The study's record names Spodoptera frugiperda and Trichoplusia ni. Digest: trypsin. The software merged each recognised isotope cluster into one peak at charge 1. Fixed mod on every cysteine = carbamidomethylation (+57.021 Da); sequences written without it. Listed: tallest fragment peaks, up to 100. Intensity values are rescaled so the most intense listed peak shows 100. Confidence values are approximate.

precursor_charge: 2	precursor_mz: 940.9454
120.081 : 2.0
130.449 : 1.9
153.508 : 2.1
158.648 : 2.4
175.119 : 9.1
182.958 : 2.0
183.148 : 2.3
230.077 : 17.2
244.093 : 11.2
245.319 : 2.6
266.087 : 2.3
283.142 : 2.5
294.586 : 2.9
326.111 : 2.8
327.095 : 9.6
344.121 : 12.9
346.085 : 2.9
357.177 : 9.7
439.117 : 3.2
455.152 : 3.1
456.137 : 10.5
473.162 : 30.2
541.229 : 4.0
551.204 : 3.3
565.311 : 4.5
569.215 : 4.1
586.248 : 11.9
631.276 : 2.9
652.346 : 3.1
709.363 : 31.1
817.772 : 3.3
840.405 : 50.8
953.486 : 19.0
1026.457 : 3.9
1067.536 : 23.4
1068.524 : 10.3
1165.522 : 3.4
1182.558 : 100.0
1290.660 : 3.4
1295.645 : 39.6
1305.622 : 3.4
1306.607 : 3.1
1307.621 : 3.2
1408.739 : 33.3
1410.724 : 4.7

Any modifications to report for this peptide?
None.

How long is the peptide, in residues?
Peptide length = 16 residues.

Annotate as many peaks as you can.
175.119 = y(1); 230.077 = b(2); 244.093 = int NE; 326.111 = b(3)-H2O; 327.095 = b(3)-NH3; 344.121 = b(3); 357.177 = int NEL; 455.152 = b(4)-H2O; 456.137 = b(4)-NH3; 473.162 = b(4); 565.311 = y(4); 569.215 = b(5)-NH3; 586.248 = b(5); 652.346 = y(5); 709.363 = y(6); 840.405 = y(7); 953.486 = y(8); 1067.536 = y(9); 1165.522 = y(10)-NH3; 1182.558 = y(10); 1295.645 = y(11); 1408.739 = y(12)

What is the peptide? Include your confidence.
DNNELIDNLMGSNYIR
Estimated confidence: 99%
Runners-up: none found